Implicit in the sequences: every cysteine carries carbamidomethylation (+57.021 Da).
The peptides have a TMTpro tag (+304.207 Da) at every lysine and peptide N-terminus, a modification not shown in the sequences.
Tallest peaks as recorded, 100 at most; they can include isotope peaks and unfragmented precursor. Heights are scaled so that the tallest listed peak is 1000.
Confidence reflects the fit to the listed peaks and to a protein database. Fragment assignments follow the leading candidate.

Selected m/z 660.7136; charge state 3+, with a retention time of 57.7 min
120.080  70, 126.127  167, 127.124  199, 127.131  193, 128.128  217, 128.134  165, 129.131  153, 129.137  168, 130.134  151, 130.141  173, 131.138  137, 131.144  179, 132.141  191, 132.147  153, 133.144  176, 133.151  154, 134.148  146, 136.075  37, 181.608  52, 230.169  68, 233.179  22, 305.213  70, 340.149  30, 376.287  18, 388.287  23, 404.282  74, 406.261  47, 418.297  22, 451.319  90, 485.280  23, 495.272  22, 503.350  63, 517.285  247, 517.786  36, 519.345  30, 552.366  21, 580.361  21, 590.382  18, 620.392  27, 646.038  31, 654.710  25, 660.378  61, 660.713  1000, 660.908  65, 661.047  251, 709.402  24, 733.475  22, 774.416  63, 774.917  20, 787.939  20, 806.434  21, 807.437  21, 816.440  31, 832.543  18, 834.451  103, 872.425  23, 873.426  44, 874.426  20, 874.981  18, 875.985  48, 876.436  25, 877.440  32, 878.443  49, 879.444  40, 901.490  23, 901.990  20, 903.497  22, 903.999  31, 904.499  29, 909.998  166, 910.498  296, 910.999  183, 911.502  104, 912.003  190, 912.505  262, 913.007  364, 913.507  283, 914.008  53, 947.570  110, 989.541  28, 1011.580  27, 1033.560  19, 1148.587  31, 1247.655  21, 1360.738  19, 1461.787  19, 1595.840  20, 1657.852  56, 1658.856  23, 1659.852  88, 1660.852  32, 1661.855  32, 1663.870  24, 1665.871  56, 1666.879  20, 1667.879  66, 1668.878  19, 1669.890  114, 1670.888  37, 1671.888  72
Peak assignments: nothing assigned
Sequences that fit: no confident match
Measured neutral mass: 1979.119 Da

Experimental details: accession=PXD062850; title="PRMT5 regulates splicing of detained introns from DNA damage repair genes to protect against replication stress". The sample material stems from Homo sapiens. Sample conditions: material: Merkel cell carcinoma cells. Enzymatic digestion was performed using trypsin. MS instrument: Orbitrap Eclipse | fragmentation: HCD.